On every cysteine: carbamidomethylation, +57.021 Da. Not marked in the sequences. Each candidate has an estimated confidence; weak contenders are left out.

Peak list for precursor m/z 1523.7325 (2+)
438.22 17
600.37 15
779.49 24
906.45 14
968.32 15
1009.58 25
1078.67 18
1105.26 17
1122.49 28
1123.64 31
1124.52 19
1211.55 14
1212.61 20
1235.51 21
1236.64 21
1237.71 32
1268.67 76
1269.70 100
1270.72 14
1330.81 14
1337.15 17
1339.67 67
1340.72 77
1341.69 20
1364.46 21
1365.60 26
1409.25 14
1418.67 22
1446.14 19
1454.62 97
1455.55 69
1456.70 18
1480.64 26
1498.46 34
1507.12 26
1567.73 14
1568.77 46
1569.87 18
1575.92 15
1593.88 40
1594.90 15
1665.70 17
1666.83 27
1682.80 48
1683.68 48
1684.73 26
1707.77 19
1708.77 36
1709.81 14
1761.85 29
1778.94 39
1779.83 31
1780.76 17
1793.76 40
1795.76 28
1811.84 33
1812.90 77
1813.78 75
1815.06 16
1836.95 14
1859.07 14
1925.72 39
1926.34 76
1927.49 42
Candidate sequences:
1) FVNQYVEEIIEDLDAGDETSDLLFGSK, 90%
Modified residues: none; Formula: C135H204N30O50; Mass error: +5.3 ppm; Intensity explained: 36%; Bonds covered: 11 of 26
Identified fragments: 438.22 = y4, 779.49 = y7, 906.45 = y17²⁺, 1009.58 = b8, 1122.49 = b9, 1211.55 = y11, 1235.51 = b10, 1268.67 = y12, 1339.67 = y13, 1454.62 = y14, 1455.55 = y14 isotope, 1567.73 = y15, 1665.70 = y16-NH3, 1682.80 = y16, 1683.68 = y16 isotope, 1707.77 = b14, 1761.85 = b15-NH3, 1778.94 = b15, 1779.83 = b15 isotope, 1811.84 = y17

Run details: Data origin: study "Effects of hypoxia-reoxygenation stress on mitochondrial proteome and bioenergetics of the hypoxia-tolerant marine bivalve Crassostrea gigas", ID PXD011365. Sample organism: Magallana gigas. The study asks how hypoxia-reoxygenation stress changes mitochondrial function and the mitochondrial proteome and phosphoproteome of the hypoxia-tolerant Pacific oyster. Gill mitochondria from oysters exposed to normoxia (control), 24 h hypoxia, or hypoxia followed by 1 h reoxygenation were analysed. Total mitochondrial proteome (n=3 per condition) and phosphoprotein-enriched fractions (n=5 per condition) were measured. Cleaved with trypsin. Low-resolution MS/MS; allow 0.5 m/z on fragment masses.